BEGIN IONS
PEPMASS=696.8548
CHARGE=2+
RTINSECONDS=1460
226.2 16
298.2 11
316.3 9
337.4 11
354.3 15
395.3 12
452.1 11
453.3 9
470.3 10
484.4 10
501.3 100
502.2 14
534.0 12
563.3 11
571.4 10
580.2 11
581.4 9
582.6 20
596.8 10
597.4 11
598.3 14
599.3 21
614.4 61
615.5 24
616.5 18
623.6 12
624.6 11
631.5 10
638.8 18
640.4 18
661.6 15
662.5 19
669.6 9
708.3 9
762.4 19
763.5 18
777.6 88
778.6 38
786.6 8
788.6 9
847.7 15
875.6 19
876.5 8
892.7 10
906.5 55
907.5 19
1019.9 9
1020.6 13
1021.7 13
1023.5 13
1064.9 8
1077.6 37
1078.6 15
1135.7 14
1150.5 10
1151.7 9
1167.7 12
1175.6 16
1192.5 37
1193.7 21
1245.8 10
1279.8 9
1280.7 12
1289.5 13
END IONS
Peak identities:
- y2, 226.2
- b3-H2O, 298.2
- b3, 316.3
- y3, 354.3
- b5-NH3, 470.3
- y4-NH3, 484.4
- y4, 501.3
- y4 13C, 502.2
- b6-H2O, 598.3
- b6-NH3, 599.3
- y5, 614.4
- y5 13C, 615.5
- y11++, 640.4
- b7-NH3, 762.4
- y6, 777.6
- y6 13C, 778.6
- y7, 906.5
- y7 13C, 907.5
- y8, 1020.6
- y9, 1077.6
- y9 13C, 1078.6
- b10-NH3, 1150.5
- b10, 1167.7
- y10-NH3, 1175.6
- y10, 1192.5
- y10 13C, 1193.7
- y11, 1279.8
Sequence: LSDGNEYLFQAK(+8.01) (prob. 0.99)
PTMs: a heavy SILAC label on K12
Monoisotopic mass: 1391.6812 Da
Explained intensity: 62%
Cleavages seen: 10 of 11
From protein: Spectrin beta chain, non-erythrocytic 1 (Sptbn1, Q62261)
Organism: Mus musculus
Stretches of unproven order: A11-K12

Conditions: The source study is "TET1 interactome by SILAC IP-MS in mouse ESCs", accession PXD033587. This one is from Mus musculus. The sample: material: embryonic stem cells; silac mix: empty vector IP (light) vs Tet1 FLAG IP (heavy). The proteins underwent trypsin digestion. The peptide ions were fragmented by CID; the mass spectrometer was LTQ Orbitrap Velos. MS2 resolution: low (0.5 m/z tolerance).